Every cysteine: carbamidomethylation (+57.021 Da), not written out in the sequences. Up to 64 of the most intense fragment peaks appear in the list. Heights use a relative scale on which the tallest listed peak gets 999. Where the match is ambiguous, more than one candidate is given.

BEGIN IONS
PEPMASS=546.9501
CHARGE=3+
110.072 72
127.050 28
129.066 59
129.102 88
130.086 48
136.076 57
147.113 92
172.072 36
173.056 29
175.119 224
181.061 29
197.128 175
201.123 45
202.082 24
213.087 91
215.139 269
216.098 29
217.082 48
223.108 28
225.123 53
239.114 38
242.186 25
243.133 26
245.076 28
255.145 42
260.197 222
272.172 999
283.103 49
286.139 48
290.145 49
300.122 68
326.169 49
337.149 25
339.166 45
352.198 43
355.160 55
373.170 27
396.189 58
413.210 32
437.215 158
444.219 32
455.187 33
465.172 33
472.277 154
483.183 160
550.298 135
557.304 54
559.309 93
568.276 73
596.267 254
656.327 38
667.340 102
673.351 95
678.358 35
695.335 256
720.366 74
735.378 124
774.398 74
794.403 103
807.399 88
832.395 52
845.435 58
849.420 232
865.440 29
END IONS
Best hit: DETHLVVATNSPDLK
Estimated probability: 99%
Alternatives: none
PTMs: none
Formula: C70H115N19O26
Theoretical neutral mass: 1637.8261 Da
Explained intensity: 37%
Backbone bonds with an ion: 11 of 14
Order taken from the database: D1-E2, T3-H4, P12-D13
Marked peaks: 110.072: imm H, 129.102: y1-18, 130.086: y1-17, 147.113: y1, 217.082: a2, 242.186: y2-18, 245.076: b2, 260.197: y2, 326.169: int PDL, 339.166: b6-18^2, 352.198: int THL, 455.187: a4, 465.172: b4-18, 472.277: y4, 483.183: b4, 559.309: y5, 596.267: b5, 656.327: y6-17, 667.340: a6, 673.351: y6, 695.335: b6, 774.398: y7, 794.403: b7, 845.435: y8, 865.440: b8

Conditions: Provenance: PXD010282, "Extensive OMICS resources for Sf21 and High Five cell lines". Organisms in this study: Spodoptera frugiperda and Trichoplusia ni. Digestion: trypsin. Fragment peaks have been charge-reduced to 1+ wherever their charge could be determined.